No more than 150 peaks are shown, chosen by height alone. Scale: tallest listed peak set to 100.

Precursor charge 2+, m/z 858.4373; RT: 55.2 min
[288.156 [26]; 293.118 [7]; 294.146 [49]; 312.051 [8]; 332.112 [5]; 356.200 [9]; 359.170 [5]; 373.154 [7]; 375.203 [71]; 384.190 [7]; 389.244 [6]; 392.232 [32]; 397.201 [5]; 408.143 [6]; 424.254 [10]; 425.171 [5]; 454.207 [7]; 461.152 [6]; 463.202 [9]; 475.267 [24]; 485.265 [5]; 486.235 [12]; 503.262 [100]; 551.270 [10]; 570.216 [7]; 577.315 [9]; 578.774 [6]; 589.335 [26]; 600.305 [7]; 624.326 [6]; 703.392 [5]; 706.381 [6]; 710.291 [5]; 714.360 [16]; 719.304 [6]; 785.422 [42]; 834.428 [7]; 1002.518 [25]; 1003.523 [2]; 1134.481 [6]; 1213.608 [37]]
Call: FLNQPNPAGAETSEKL
Match probability: 90%
Close rivals: none close
Monoisotopic mass: 1714.8526 Da | Share of listed intensity explained: 50% | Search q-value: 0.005 | Species: Camelus dromedarius | Stretches of unproven order: F1-N3, P7-A8, G9-E11, T12-S13, E14-L16
Fragment annotation: 503.262 b(4), 375.203 b(3), 1213.608 y(12), 1002.518 y(10), 475.267 a(4), 714.360 b(6), 486.235 b(4)-NH3, 577.315 y(5), 834.428 y(8), 600.305 b(5), 454.207 internal NQPN, 389.244 y(3), 1003.523 y(10) 13C

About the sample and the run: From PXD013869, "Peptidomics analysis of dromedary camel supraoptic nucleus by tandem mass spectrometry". Biological source: Camelus dromedarius. Was there a digestion step? No, the peptides were measured without protease treatment. The instrument was impact HD.